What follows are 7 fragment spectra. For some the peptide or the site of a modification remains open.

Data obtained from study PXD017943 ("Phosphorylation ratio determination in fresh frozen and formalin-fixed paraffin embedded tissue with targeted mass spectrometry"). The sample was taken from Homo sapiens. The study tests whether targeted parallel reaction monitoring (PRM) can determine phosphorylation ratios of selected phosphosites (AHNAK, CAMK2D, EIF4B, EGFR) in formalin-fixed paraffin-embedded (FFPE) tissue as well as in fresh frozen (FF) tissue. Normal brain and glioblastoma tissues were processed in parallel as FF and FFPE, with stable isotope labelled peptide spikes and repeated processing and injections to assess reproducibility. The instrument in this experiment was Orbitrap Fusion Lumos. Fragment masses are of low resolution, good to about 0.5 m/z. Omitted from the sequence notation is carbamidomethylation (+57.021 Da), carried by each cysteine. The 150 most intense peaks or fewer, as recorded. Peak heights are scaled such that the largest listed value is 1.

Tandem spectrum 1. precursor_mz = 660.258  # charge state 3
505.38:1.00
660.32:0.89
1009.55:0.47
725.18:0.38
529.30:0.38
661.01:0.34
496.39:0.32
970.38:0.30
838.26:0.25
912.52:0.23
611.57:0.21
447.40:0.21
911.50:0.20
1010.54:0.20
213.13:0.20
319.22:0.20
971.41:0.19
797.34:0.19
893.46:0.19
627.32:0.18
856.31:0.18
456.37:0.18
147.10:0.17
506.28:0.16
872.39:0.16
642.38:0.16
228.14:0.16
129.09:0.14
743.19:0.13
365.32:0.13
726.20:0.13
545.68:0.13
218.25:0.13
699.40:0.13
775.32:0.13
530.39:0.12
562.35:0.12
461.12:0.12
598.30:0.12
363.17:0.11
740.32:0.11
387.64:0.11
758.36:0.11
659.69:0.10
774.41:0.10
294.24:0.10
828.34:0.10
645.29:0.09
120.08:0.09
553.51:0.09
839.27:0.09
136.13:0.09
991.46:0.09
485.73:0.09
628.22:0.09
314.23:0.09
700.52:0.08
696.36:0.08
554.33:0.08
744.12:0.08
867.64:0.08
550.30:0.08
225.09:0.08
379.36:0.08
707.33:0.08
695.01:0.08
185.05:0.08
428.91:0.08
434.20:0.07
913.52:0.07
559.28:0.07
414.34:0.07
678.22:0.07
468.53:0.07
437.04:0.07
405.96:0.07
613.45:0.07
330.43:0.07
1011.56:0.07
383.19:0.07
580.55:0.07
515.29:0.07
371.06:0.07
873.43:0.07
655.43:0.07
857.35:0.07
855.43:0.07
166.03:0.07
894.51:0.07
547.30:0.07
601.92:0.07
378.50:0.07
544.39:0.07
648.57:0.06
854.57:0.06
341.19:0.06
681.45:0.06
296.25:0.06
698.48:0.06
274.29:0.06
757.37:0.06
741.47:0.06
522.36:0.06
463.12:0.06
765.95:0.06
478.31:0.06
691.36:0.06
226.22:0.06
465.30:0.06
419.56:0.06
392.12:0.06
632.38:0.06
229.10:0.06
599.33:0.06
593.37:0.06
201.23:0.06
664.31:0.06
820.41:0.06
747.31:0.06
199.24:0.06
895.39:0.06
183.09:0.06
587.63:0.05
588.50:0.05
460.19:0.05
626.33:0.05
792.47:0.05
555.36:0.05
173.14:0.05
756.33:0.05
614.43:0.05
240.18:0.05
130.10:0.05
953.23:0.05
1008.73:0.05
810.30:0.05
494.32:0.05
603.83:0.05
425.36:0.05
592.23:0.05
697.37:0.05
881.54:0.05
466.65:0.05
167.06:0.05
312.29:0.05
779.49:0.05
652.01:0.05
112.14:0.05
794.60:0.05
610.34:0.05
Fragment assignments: y(9)^2+ 505.38, y(9) 1009.55, b(6)-18 or b(13)-98^2+ 725.18, y(5) 529.30, y(9)-18^2+ 496.39, b(8) 970.38, b(7)-18 838.26, y(8) 912.52, y(9)-98 911.50, y(9) isotope 1010.54, y(3) 319.22, b(8) isotope 971.41, y(7) 797.34, b(7) 856.31, y(1) 147.10, b(8)-98 or b(15)-18^2+ 872.39, b(11)^2+ 642.38, y(1)-18 129.09, b(6) 743.19, y(2) 218.25, y(7)-98 699.40, y(5) isotope 530.39, y(10)^2+ 562.35, b(4)-98 461.12, y(6)-98 598.30, b(7)-98 758.36, b(13)^2+ 774.41, b(3)-98 294.24, b(6)-98 645.29, b(7)-18 isotope 839.27, y(6) 696.36, b(6) isotope 744.12, b(2) 225.09, y(8) isotope 913.52, b(7) isotope 857.35, b(3) 392.12, y(6)-98 isotope 599.33, b(11)-98^2+ 593.37
What it could be:
1. SHS[+79.9663]S[+79.9663]PSLNPDTS[+79.9663]PITAK [80%]
2. S[+79.9663]HSS[+79.9663]PSLNPDTS[+79.9663]PITAK [10%]

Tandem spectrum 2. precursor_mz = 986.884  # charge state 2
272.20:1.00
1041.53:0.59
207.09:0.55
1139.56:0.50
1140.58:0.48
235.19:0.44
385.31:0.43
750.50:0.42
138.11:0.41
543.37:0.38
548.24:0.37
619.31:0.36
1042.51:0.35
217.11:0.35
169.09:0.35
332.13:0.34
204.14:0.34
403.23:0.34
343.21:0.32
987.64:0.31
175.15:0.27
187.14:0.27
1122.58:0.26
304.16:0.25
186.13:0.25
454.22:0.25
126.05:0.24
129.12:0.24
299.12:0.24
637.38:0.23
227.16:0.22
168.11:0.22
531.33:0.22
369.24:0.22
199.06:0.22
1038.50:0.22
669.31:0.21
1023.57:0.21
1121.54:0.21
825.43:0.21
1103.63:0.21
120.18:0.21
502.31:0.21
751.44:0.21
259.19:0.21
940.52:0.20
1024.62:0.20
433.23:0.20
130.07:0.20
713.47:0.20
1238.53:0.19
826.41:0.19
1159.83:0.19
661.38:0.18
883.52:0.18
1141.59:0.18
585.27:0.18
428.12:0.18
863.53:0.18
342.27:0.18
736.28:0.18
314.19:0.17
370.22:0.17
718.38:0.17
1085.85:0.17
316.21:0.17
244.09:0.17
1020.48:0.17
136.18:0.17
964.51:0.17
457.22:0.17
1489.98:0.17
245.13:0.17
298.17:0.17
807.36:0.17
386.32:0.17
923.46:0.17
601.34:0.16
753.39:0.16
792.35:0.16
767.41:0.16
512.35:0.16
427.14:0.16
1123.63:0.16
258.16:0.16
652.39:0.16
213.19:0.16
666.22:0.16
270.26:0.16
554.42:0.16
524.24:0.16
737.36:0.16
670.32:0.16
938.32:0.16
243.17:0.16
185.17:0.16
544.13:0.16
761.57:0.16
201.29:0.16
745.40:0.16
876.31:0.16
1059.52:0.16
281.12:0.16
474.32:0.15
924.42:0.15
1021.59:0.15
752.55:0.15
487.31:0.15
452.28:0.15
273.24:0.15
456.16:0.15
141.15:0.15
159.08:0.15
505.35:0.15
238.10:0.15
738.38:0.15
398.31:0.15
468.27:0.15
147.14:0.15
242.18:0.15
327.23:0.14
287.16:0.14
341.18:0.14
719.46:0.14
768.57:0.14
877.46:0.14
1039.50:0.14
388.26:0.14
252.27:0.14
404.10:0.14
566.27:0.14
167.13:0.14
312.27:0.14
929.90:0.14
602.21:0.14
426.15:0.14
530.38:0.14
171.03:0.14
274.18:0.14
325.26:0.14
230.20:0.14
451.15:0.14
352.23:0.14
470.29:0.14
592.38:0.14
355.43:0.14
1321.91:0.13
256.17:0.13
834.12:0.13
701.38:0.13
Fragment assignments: y(2) 272.20, a(2) 207.09, y(11)-98 1139.56, b(2) 235.19, y(3) 385.31, y(5) 543.37, b(5)-18 548.24, b(6)-18 or y(11)^2+ 619.31, b(2)-18 217.11, y(1) 175.15, b(3)-18 304.16, b(6) 637.38, y(10)-98 1038.50, F immonium 120.18, b(4)-18 433.23, y(12)-98 1238.53, b(7) 736.28, b(7)-18 718.38, y(9)-98 923.46, y(7) 767.41, y(10)-98 isotope 1039.50, b(5) 566.27, b(4) 451.15
What it could be:
1. SFSEDAVTDS[+79.9663]SGS[+79.9663]GTLPR [50%]
2. SFSEDAVTDSS[+79.9663]GS[+79.9663]GTLPR [35%]
3. SFSEDAVTDS[+79.9663]S[+79.9663]GSGTLPR [5%]

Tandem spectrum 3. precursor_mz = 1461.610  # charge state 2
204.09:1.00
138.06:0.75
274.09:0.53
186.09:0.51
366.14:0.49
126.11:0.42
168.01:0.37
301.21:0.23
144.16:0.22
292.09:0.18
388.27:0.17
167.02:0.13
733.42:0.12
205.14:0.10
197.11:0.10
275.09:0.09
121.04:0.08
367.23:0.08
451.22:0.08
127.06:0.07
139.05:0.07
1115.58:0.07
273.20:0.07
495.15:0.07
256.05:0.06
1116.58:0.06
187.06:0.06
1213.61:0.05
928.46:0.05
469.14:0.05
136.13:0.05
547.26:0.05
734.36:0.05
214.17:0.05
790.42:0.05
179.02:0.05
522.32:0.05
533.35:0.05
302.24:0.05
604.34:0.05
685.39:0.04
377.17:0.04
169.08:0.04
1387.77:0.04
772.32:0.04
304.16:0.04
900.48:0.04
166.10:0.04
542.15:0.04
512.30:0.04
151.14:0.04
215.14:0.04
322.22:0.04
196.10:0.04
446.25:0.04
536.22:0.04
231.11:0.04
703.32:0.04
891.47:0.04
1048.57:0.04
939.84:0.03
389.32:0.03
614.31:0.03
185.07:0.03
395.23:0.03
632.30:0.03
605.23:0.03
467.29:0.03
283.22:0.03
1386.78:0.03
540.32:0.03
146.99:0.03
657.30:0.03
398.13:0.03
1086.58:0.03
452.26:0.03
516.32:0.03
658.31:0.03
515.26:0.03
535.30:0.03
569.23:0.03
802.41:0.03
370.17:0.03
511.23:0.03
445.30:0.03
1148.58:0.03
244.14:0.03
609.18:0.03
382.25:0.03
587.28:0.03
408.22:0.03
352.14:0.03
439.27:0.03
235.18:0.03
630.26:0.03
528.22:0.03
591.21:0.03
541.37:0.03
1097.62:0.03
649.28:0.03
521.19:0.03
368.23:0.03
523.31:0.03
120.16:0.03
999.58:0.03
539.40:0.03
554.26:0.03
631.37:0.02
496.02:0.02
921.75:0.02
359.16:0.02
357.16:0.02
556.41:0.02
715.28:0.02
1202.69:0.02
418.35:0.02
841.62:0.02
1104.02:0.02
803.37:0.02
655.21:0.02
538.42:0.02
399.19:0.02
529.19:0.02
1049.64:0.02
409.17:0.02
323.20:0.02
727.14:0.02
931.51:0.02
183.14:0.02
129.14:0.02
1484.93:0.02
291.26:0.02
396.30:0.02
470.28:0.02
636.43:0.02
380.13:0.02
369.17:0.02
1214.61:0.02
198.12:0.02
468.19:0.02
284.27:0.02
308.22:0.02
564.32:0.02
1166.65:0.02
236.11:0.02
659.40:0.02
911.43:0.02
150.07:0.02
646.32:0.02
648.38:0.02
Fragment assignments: y(2) 204.09, y(2)-18 186.09, y(3) 301.21, y(4) 388.27, y(7) 733.42, y(11)-98 1115.58, y(11) 1213.61, Y immonium 136.13, y(7) isotope 734.36, b(7) 790.42, a(5) 604.34, b(7)-18 772.32, b(3)-18 304.16, y(8) 900.48, b(3) 322.22, b(6) 703.32, y(4) isotope 389.32, b(5)-18 614.31, b(5) 632.30, b(4)-18 467.29, y(14)-98 1386.78, y(1) 146.99, y(5) 535.30, y(8)-98 802.41, b(2) 235.18, F immonium 120.16, y(12)-98 1202.69, y(9)-98 931.51, y(6) 636.43, y(11) isotope 1214.61
What it could be:
1. AYSYFASSS[+79.9663]PPLSPSSPSES[+79.9663]PTFSPGK [65%]
2. AYSYFASS[+79.9663]SPPLSPSSPSES[+79.9663]PTFSPGK [20%]
3. AYSYFASSSPPLS[+79.9663]PSSPSES[+79.9663]PTFSPGK [5%]

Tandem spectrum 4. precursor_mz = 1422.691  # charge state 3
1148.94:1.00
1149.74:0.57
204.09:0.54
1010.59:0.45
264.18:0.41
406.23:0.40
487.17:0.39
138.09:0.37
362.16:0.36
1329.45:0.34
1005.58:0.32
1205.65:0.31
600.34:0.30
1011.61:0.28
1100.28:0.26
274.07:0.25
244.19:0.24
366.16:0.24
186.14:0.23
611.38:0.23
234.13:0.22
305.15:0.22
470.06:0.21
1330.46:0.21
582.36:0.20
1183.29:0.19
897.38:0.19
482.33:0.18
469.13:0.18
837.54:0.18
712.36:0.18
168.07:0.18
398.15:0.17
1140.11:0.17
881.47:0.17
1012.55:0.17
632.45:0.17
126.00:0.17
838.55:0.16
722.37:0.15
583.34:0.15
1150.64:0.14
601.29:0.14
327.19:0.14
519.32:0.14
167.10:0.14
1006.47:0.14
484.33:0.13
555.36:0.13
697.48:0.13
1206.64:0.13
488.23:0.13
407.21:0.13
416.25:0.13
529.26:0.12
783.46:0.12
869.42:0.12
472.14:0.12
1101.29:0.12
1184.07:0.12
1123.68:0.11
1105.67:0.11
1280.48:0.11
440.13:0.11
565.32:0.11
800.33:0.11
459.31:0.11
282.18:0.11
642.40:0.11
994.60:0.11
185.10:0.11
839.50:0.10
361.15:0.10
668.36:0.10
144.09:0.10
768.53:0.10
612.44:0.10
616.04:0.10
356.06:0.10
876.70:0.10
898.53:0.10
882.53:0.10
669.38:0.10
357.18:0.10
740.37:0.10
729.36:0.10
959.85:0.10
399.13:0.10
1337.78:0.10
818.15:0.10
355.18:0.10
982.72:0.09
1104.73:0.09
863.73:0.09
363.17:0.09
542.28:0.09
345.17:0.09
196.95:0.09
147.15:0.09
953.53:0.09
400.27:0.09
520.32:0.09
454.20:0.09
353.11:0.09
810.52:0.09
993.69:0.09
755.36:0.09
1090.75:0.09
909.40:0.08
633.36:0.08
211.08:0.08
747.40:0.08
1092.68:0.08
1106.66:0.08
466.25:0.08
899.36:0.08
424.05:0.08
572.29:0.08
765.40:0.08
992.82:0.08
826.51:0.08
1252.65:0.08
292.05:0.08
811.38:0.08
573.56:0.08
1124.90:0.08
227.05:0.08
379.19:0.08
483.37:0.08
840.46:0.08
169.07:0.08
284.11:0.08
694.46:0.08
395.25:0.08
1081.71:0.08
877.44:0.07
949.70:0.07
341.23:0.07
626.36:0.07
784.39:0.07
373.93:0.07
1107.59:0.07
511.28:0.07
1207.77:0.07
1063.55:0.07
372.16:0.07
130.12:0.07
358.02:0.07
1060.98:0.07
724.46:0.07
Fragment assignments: y(22)^2+ 1148.94, y(4)^2+ 204.09, y(4) 406.23, b(5) 487.17, y(25)^2+ 1329.45, y(9) 1005.58, y(11) 1205.65, b(6) 600.34, y(21)^2+ 1100.28, y(2) 234.13, y(3) 305.15, b(4)-18 398.15, b(9) 881.47, y(6) 632.45, b(6) isotope 601.29, y(5) 519.32, y(9) isotope 1006.47, y(11) isotope 1206.64, b(5) isotope 488.23, y(4) isotope 407.21, b(4) 416.25, b(9) isotope 882.53, y(10) 1104.73, b(3) 345.17, y(1) 147.15, b(8) 810.52, y(6) isotope 633.36, y(7) 747.40, b(2)-17 227.05, b(11) 1081.71, b(11)-18 1063.55, y(1)-17 130.12
What it could be:
1. DQTAALPLAAEETANLPPS[+79.9663]PPPSPASEQTVTVEEDLLTASK [50%]
2. DQTAALPLAAEETANLPPSPPPS[+79.9663]PASEQTVTVEEDLLTASK [30%]
3. DQTAALPLAAEETANLPPSPPPSPASEQT[+79.9663]VTVEEDLLTASK [5%]
4. DQTAALPLAAEETANLPPSPPPSPAS[+79.9663]EQTVTVEEDLLTASK [5%]

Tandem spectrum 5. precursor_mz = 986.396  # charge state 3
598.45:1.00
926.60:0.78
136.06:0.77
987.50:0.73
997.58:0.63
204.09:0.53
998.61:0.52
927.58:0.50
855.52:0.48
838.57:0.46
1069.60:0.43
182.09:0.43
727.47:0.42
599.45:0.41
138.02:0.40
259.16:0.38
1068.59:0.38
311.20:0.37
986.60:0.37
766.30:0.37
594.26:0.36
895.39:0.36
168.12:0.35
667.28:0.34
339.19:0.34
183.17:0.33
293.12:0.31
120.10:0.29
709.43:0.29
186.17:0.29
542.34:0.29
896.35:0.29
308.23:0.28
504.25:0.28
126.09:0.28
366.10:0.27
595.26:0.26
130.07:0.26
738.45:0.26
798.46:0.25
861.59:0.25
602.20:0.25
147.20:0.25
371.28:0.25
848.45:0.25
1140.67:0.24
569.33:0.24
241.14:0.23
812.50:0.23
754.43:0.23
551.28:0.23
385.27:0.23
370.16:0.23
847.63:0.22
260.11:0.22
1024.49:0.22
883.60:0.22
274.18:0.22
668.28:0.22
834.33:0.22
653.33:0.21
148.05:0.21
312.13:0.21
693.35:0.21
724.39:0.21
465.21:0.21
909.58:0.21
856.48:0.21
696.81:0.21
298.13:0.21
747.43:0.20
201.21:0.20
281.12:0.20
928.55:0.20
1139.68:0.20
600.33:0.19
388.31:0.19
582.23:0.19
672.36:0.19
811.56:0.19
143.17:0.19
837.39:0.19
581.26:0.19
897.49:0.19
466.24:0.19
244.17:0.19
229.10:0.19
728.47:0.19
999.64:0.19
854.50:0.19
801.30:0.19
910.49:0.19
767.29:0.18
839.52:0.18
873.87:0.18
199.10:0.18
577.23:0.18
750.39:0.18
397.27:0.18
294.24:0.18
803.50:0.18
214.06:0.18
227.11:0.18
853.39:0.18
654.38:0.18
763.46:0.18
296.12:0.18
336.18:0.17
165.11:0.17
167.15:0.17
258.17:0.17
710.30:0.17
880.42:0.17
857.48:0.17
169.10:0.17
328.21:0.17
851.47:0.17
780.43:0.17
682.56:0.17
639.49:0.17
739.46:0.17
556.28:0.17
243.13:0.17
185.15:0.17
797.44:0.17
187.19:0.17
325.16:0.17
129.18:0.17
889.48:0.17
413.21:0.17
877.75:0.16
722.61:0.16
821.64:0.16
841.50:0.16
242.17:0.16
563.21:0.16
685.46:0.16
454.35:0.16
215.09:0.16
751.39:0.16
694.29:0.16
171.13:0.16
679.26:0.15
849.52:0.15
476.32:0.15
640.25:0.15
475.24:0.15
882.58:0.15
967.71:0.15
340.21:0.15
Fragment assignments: y(5) 598.45, y(8) 926.60, y(9) 997.58, y(8) isotope 927.58, y(7) 855.52, y(6) 727.47, y(5) isotope 599.45, y(10) 1068.59, b(6) 766.30, b(7) 895.39, b(5) 667.28, y(6)-18 709.43, y(1) 147.20, y(3)-17 371.28, b(5)-98 569.33, b(3) 385.27, b(8) 1024.49, y(7) isotope 856.48, y(11) 1139.68, y(3) 388.31, b(2) 229.10, y(6) isotope 728.47, b(6) isotope 767.29, y(6)-18 isotope 710.30, b(7)-98 797.44
What it could be:
1. DIRS[+79.9663]DVEES[+79.9663]DS[+79.9663]SEEAAAAQEPLQLK [35%]
2. DIRS[+79.9663]DVEES[+79.9663]DSS[+79.9663]EEAAAAQEPLQLK [35%]
3. DIRS[+79.9663]DVEESDS[+79.9663]S[+79.9663]EEAAAAQEPLQLK [25%]

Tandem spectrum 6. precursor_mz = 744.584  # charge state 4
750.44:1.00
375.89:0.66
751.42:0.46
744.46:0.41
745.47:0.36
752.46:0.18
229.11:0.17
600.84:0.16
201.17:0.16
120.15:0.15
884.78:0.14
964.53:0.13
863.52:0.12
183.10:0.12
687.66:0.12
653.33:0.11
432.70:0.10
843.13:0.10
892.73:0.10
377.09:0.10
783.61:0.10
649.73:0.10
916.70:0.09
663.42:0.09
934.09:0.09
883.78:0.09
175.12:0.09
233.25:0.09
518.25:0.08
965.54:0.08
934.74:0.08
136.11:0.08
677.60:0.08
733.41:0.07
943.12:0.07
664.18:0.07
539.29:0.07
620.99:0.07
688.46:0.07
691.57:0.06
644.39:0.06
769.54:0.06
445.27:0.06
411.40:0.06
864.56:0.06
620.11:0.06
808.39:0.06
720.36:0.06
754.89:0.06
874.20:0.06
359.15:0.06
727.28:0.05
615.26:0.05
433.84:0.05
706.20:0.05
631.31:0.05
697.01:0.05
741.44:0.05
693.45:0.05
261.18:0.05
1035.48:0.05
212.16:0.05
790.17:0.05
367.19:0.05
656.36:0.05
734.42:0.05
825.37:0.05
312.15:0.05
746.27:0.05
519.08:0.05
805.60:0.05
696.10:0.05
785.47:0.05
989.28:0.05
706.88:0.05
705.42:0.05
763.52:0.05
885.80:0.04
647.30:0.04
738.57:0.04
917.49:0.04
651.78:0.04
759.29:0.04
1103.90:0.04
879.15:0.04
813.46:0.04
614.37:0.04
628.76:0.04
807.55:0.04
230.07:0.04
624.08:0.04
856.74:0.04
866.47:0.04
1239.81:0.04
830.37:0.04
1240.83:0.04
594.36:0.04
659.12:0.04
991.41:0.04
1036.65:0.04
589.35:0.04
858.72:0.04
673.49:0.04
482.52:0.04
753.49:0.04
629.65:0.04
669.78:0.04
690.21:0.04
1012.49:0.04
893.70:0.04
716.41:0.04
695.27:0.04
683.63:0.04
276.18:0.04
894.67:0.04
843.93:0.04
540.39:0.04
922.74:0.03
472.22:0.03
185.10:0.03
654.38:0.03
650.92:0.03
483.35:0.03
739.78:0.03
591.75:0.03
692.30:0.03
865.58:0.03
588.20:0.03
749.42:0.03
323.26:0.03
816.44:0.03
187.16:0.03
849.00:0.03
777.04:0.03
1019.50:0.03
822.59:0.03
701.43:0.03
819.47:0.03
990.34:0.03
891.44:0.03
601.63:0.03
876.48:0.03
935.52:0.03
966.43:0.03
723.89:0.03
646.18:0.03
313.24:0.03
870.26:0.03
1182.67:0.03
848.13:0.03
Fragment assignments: y(6) 750.44, y(6)^2+ 375.89, b(2) 229.11, a(2) 201.17, F immonium 120.15, y(8) 964.53, y(7) 863.52, y(5) 653.33, y(7)^2+ 432.70, y(23)^3+ 916.70, y(1) 175.12, y(9)^2+ 518.25, y(8) isotope 965.54, Y immonium 136.11, y(4) 539.29, y(7) isotope 864.56, y(9) 1035.48, y(2) 312.15, y(9) isotope 1036.65, y(5) isotope 654.38, y(10) 1182.67
What it could be:
1. LDPYDSS[+79.9663]EDDKEYVGFATLPNQVHR [55%]
2. LDPYDS[+79.9663]SEDDKEYVGFATLPNQVHR [35%]

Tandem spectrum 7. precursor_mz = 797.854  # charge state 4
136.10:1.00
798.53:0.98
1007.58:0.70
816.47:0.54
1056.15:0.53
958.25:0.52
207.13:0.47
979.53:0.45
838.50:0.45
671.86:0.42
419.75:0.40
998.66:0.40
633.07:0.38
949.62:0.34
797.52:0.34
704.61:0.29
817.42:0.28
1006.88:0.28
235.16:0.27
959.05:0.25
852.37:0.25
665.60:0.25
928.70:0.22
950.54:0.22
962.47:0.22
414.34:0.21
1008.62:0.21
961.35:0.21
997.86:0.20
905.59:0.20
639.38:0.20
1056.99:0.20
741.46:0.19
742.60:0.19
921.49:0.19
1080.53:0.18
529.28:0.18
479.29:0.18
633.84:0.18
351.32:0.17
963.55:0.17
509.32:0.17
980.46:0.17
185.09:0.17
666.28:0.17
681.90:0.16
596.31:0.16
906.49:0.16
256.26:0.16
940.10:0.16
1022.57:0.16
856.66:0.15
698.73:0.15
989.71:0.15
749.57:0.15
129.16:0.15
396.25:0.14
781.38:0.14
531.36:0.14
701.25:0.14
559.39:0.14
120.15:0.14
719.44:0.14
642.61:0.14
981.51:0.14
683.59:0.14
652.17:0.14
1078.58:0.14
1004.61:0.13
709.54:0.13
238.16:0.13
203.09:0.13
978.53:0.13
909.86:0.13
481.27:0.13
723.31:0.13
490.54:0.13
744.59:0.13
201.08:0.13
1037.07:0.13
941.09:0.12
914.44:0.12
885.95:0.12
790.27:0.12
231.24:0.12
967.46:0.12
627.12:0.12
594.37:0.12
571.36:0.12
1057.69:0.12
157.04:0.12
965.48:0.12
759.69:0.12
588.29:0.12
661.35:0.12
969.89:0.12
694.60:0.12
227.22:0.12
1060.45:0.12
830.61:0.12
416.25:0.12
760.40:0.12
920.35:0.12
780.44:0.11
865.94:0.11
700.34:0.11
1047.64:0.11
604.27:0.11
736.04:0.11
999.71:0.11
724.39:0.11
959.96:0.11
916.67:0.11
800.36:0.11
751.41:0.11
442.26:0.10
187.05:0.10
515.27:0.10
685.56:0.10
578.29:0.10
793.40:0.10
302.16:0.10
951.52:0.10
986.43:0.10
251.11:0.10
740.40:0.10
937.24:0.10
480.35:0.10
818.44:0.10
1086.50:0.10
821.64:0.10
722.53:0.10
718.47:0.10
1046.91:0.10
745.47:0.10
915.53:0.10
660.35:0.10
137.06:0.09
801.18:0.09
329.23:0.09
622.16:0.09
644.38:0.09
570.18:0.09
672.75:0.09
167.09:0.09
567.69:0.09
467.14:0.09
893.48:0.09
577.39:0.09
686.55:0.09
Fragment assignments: Y immonium 136.10, y(18)^2+ 1007.58, b(8) 816.47, y(19)^2+ 1056.15, b(9) 979.53, b(8) isotope 817.42, y(7) 852.37, y(16)^2+ 928.70, y(4) 479.29, y(3) 351.32, b(9) isotope 980.46, b(5) 531.36, F immonium 120.15, b(10) 1078.58, y(6) 723.31, b(2) 231.24, y(5) 594.37, y(8) 965.48, b(6) 588.29, b(3) 302.16
What it could be:
1. TEATQGLDYVPSAGT[+79.9663]IS[+79.9663]PTSSLEEDKGFK [25%]
2. TEATQGLDYVPSAGT[+79.9663]ISPT[+79.9663]SSLEEDKGFK [10%]
3. TEATQGLDYVPSAGT[+79.9663]ISPTSS[+79.9663]LEEDKGFK [10%]
4. TEATQGLDYVPSAGT[+79.9663]ISPTS[+79.9663]SLEEDKGFK [10%]